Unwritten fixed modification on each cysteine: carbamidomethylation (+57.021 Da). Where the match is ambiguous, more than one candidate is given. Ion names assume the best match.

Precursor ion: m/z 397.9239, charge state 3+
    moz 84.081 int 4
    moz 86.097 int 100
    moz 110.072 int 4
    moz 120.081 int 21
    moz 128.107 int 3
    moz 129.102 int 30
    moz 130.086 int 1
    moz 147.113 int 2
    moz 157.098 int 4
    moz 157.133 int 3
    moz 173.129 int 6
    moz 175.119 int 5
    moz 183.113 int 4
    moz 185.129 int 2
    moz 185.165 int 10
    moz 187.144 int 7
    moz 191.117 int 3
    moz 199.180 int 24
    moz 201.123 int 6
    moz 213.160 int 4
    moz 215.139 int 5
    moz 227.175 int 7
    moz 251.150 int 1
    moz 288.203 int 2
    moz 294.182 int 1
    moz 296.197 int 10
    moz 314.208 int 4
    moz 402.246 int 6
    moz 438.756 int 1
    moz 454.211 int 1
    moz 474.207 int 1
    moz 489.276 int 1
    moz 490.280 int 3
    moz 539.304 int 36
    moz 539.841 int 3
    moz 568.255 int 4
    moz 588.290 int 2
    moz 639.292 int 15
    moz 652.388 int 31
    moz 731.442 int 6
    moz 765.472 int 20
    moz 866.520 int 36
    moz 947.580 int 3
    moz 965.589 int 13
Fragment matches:
175.119 → y1 +R
288.203 → y2 +L
402.246 → y3 +N
539.304 → y4 +H
652.388 → y5 +L
765.472 → y6 +L
866.520 → y7 +T
965.589 → y8 +V
539.841 → y9(2+) +L
227.175 → b2 +IL
947.580 → y8-H2O
199.180 → a2
173.129 → VT-CO internal
183.113 → VT-H2O internal
185.165 → LV-CO internal
187.144 → TL-CO internal
201.123 → VT internal
213.160 → LV internal
215.139 → TL internal
251.150 → LH internal
296.197 → LVT-H2O internal
314.208 → LVT internal
86.097 → Imm-L/I
110.072 → Imm-H
Assignment: ILVTLLHNLR
Estimated confidence: 0.99
Not ruled out: none in contention
Theoretical neutral mass: 1190.7499 Da
Backbone bonds with an ion: 9 of 9
Neutral mass: 1190.750 Da

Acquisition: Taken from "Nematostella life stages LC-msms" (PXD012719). Sample source (organism): Nematostella vectensis. The digestion used trypsin. Note that the instrument was Q Exactive. Fragment peaks have been charge-reduced to 1+ wherever their charge could be determined.